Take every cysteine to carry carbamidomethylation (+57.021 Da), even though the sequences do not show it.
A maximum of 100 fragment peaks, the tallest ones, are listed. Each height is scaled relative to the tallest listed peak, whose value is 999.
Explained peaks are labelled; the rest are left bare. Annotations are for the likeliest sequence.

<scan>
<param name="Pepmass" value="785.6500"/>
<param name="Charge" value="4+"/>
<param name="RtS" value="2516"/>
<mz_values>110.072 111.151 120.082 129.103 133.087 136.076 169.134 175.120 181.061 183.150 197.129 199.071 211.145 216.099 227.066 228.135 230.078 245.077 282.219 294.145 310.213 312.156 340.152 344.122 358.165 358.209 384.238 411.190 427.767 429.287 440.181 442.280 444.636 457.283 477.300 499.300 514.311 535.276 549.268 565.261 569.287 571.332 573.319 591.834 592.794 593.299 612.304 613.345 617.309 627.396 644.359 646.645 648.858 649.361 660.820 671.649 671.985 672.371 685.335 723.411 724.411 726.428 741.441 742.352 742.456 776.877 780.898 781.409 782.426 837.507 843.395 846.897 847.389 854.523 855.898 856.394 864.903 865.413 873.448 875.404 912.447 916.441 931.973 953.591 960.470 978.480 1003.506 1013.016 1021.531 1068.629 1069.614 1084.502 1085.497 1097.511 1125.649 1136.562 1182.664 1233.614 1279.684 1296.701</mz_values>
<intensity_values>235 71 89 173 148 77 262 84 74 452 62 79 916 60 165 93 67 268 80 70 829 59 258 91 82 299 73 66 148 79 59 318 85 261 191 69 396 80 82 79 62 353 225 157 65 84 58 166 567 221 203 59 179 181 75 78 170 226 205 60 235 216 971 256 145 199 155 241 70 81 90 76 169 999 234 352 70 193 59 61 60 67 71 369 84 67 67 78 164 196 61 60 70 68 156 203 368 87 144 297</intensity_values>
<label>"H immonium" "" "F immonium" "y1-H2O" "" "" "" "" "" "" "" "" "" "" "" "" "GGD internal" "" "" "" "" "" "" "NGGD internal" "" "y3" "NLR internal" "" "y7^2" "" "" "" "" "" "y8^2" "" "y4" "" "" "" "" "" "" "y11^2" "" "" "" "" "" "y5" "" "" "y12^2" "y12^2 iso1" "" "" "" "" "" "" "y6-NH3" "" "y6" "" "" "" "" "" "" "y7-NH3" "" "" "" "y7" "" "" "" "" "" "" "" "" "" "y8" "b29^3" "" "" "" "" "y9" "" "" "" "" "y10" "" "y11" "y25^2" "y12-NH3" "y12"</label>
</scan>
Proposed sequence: (ac)-IGVFNTSGGSHSGQNSGTLNGGDVINLRPNK
ID confidence: fairly confident
Mods: acetylation on the N-terminus; Molecular formula: C131H211N43O47; Calculated monoisotopic mass: 3138.5443 Da; Mass error: +8.5 ppm; Explained intensity: 36%; Cleavages seen: 12 of 30; Protein match: Ras-related protein Rab-23 (RAB23, Q9ULC3); Residues: 191-221

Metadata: Taxonomy: Homo sapiens. Peptides were generated by digestion with trypsin. The method of fragmentation was HCD.